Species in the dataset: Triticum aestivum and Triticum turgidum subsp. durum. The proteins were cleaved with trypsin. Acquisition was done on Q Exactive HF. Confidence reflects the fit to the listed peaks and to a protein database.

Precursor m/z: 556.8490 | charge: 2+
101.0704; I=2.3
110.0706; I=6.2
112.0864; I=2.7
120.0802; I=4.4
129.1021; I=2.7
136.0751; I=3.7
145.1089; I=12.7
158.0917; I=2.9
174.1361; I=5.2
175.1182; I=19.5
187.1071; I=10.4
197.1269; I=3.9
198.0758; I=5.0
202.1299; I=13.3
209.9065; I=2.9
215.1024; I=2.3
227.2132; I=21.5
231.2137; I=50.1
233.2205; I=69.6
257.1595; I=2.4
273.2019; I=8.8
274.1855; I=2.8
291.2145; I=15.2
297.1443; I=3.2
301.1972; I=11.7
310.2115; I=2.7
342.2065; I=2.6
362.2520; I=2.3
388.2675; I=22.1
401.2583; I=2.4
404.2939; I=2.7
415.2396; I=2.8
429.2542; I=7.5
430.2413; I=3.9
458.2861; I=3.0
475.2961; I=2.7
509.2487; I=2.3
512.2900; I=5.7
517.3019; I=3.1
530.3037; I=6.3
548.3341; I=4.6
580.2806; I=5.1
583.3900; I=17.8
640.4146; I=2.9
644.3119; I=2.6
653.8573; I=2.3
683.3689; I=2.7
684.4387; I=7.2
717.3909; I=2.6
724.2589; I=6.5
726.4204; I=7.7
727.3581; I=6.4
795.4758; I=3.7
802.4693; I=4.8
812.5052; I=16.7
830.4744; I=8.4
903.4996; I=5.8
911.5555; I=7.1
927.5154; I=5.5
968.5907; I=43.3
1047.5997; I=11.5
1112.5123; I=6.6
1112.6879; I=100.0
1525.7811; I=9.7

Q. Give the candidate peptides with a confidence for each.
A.
1) (itraq4)-GVQTPVIVR | 99%

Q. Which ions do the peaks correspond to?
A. 101.0704 -> immonium Q, 112.0864 -> immonium R-NH3, 145.1089 -> whole tag, 158.0917 -> y1-NH3, 174.1361 -> a1, 175.1182 -> y1, 202.1299 -> b1, 257.1595 -> y2-NH3, 273.2019 -> a2, 274.1855 -> y2, 301.1972 -> b2, 310.2115 -> int PVI, 401.2583 -> a3, 429.2542 -> b3, 512.2900 -> b4-H2O, 530.3037 -> b4, 548.3341 -> p-NH3++, 583.3900 -> y5, 684.4387 -> y6, 726.4204 -> b6, 795.4758 -> y7-NH3, 812.5052 -> y7, 911.5555 -> y8, 1112.6879 -> p

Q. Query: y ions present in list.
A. y1, y2, y5, y6, y7 and y8.

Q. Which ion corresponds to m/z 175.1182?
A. m/z 175.1182: y1, the last residue (R), charge 1+.

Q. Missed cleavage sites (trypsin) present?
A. There are none.